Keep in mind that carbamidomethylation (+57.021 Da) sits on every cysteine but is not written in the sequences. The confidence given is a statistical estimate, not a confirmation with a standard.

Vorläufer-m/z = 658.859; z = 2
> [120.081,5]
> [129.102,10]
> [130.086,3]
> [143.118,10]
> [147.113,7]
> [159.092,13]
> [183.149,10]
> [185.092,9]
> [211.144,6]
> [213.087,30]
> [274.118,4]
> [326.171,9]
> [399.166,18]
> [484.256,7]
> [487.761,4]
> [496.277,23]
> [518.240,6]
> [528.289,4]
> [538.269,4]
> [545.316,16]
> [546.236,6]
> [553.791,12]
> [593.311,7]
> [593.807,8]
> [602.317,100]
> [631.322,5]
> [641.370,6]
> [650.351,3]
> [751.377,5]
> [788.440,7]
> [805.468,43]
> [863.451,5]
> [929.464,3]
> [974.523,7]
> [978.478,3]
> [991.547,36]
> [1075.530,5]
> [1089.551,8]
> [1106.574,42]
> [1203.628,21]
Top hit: IPDWFLNRQK (firm)
Formula: C62H93N17O15 | Matched intensity: 89% | Bonds covered: 6 of 9 | Species: Trichoplusia ni | Observed mass: 1315.703 Da
Explained peaks:
immonium F 120.08
y1-18 129.10
y1-17 130.09
y1 147.11
immonium W 159.09
a2 183.15
int PD-28 185.09
b2 211.14
int PD 213.09
b3 326.17
int PDW 399.17
y7-17^2 487.76
y7^2 496.28
y4-17 528.29
y4 545.32
int PDWF 546.24
y8^2 553.79
y9-18^2 593.31
y9-17^2 593.81
y9^2 602.32
y5-17 641.37
precursor-17^2 650.35
y6-17 788.44
y6 805.47
y7-17 974.52
y7 991.55
y8-17 1089.55
y8 1106.57
y9 1203.63

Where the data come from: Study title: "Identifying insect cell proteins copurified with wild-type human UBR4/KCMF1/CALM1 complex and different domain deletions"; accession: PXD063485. The material is from Trichoplusia ni. Recorded for this sample: strain: High Five cells; material: purified recombinant human UBR4/KCMF1/CALM1 complex with copurified insect proteins; extract: HisTrap affinity and size-exclusion purification. The peptides result from digestion with trypsin. Instrument: Orbitrap Exploris 480; fragmentation: HCD.